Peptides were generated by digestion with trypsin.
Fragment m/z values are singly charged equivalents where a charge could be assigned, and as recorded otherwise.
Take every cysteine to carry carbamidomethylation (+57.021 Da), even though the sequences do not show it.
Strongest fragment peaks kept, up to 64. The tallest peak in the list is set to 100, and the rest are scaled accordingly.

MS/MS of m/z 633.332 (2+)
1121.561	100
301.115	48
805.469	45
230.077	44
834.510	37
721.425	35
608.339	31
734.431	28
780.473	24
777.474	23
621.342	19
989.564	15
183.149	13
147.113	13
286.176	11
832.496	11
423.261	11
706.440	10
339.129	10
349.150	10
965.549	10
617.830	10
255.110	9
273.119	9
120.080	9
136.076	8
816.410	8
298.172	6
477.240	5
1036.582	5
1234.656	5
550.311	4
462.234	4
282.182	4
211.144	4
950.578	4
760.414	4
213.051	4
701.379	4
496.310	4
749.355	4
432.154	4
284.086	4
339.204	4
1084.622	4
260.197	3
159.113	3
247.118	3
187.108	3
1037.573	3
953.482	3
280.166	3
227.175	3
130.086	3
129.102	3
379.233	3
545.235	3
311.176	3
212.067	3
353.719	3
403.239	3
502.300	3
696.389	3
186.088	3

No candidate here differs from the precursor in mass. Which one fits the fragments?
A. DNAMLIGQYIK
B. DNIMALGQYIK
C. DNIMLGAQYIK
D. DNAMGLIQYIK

Candidate A.

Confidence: 99%
Fragment matches: 129.102 = y_1-H2O; 130.086 = y_1-NH3; 136.076 = imm Y; 147.113 = y_1; 212.067 = b_2-H2O; 213.051 = b_2-NH3; 230.077 = b_2; 260.197 = y_2; 273.119 = a_3; 284.086 = b_3-NH3; 301.115 = b_3; 349.150 = internal GQY; 423.261 = y_3; 432.154 = b_4; 462.234 = internal IGQY; 545.235 = b_5; 608.339 = y_5; 721.425 = y_6; 834.510 = y_7; 965.549 = y_8; 1036.582 = y_9